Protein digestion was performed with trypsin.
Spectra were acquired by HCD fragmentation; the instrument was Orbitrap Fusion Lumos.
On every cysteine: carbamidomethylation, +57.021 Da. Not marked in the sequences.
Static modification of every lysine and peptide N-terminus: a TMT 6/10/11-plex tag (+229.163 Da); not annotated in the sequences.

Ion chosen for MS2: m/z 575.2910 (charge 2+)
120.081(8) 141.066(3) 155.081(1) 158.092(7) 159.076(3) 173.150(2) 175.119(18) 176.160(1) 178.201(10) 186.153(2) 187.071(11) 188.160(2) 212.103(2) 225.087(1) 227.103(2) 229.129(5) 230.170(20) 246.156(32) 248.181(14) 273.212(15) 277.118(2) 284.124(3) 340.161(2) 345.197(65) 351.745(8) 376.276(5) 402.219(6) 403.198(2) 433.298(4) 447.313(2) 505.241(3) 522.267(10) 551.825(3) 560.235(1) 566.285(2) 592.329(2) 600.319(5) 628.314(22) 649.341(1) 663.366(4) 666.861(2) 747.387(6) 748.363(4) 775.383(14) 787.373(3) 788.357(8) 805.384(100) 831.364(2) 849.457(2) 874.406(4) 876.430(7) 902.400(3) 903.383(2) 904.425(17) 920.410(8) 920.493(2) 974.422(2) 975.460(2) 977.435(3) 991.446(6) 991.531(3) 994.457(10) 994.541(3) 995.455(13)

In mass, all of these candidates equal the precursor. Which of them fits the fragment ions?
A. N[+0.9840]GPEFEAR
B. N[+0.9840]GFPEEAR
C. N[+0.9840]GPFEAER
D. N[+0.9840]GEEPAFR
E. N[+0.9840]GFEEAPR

A - N[+0.9840]GPEFEAR. Count of matched b and y ions: 12 for A, 10 for B, 8 for C, 7 for D and 7 for E.

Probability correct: 99%
Ion assignments: 175.119 = y1, 246.156 = y2, 522.267 = y4, 748.363 = y6, 805.384 = y7, 403.198 = y7(2+), 345.197 = b1, 402.219 = b2, 628.314 = b4, 775.383 = b5, 904.425 = b6, 975.460 = b7, 158.092 = y1-17, 229.129 = y2-17, 505.241 = y4-17, 787.373 = y7-18, 788.357 = y7-17, 600.319 = a4, 747.387 = a5, 876.430 = a6, 566.285 = precursor-18(2+), 155.081 = internal GP, 227.103 = internal PE, 277.118 = internal EF, 284.124 = internal GPE, 120.081 = F immonium, 230.170 = intact tag